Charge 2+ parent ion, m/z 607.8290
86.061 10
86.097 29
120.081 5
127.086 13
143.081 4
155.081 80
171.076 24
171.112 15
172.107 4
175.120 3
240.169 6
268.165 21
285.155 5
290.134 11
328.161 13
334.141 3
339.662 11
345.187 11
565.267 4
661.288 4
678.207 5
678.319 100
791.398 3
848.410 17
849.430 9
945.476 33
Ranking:
#1 LGVPGLP[Oxidation]GYP[Oxidation]GR: fair, 75%
Neutral mass: 1213.643 Da
Ion assignments:
Imm-L/I	86.097
internal PG-CO	127.086
internal P[Oxidation]G-CO	143.081
internal PG	155.081
internal P[Oxidation]G	171.076
b_2+	171.112
y_1+	175.120
internal PGL	268.165
y_3-NH3+	328.161
internal P[Oxidation]GY	334.141
y_6++	339.662
y_3+	345.187
y_5+	565.267
y_6-NH3+	661.288
y_6+	678.319
y_7+	791.398
y_9+	945.476

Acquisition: Organism: Homo sapiens. Sample conditions: material: skin, hip; extract: insoluble ECM fraction (CNBr digest). Enzymatic digestion was performed using trypsin. What were the spectra measured on? LTQ Orbitrap Velos.